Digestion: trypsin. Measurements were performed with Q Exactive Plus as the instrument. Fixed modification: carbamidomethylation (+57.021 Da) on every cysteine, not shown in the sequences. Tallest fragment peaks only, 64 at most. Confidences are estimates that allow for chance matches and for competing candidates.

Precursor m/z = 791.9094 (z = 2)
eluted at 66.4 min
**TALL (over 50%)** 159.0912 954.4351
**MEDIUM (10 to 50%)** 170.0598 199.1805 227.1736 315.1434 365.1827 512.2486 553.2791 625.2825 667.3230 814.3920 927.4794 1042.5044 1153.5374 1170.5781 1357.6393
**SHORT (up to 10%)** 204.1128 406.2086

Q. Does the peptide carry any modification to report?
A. The answer is no.

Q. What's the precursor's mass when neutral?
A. 1581.804 Da, which is the difference m/z − 1.00728 multiplied by 2.

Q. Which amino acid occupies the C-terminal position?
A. Lysine, i.e. K.

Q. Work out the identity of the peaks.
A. [(406.2086, "y3 +MQK"), (553.2791, "y4 +F"), (667.3230, "y5 +N"), (814.3920, "y6 +F"), (927.4794, "y7 +L"), (1042.5044, "y8 +D"), (1170.5781, "y9 +Q"), (227.1736, "b2 +LL"), (1153.5374, "y9-NH3"), (199.1805, "a2"), (315.1434, "int WQ"), (159.0912, "immonium W")]

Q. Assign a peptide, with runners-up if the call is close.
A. LLWQDLFNFMQK [very high]